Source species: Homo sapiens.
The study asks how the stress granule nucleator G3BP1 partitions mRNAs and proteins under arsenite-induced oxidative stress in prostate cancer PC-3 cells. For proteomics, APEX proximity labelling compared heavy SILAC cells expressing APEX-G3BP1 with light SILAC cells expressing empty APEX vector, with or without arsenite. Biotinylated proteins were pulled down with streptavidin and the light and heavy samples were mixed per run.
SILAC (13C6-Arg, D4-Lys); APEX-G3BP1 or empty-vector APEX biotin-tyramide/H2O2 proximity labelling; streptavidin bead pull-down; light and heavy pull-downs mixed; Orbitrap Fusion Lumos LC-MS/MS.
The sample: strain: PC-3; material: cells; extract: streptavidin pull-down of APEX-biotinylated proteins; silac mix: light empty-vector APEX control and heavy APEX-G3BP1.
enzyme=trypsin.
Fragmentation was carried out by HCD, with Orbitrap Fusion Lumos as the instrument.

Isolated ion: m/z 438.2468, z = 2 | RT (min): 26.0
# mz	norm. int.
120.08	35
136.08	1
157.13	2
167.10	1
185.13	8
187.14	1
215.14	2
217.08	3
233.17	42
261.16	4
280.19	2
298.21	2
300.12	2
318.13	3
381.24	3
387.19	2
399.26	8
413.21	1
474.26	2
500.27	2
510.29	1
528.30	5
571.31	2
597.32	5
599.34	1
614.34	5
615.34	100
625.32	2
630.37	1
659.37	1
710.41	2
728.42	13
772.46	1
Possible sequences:
  FISETLR[Label:13C(6)15N(4)] (near certain)
Modifications: a heavy SILAC label on R7 | Calculated mass: 874.4788 Da | Matched intensity: 87% | Backbone bonds with an ion: 6 of 6 | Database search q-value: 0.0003 | Protein match: Plectin (PLEC, Q15149) | Protein positions: 1473-1479 | Precursor neutral mass: 874.479 Da | Order not fixed by the main ion series: none
Annotation: 120.08: F immonium, 185.13: y1, 187.14: internal TL-28, 215.14: internal TL, 217.08: internal SE, 233.17: a2, 261.16: b2, 298.21: y2, 300.12: internal SET-18, 318.13: internal SET, 399.26: y3, 510.29: y4-18, 528.30: y4, 615.34: y5, 710.41: y6-18, 728.42: y6